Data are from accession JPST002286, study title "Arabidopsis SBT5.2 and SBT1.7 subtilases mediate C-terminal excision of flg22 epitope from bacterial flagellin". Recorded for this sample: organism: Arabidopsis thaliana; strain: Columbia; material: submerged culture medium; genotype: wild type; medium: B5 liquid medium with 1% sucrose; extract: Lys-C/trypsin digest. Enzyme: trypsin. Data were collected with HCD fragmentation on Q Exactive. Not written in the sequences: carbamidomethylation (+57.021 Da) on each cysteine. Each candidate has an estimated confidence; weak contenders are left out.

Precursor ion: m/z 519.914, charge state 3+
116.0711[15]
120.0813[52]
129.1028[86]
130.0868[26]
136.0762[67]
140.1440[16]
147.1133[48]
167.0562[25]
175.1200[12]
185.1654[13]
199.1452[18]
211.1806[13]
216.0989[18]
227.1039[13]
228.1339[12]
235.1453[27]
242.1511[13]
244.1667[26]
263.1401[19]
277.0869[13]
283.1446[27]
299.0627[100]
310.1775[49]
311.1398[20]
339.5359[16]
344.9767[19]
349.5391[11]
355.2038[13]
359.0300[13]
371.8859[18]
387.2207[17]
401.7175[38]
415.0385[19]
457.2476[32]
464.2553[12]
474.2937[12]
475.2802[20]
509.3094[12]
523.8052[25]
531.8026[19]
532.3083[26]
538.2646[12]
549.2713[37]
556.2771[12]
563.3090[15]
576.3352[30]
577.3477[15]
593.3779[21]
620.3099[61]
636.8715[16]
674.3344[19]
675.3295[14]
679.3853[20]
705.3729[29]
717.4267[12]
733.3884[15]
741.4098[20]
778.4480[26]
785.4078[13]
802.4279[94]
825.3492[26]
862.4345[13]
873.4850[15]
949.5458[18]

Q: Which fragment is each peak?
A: 147.1133 -> y1 +K, 310.1775 -> y2 +Y, 457.2476 -> y3 +F, 620.3099 -> y4 +Y, 733.3884 -> y5 +I, 862.4345 -> y6 +E, 549.2713 -> b5, 825.3492 -> b7 +M[Oxidation]E, 129.1028 -> y1-H2O, 130.0868 -> y1-NH3, 120.0813 -> immonium F, 136.0762 -> immonium Y

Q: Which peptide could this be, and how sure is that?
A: KFSGEM[Oxidation]EIYFYK (firm)

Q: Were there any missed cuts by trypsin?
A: 1 altogether: after K1.

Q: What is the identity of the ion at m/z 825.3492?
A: m/z 825.3492 is due to b7, that is, the first 7 residues (KFSGEME), charge 1+.

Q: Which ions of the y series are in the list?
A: y1, y2, y3, y4, y5 and y6.

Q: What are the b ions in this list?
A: b5 and b7.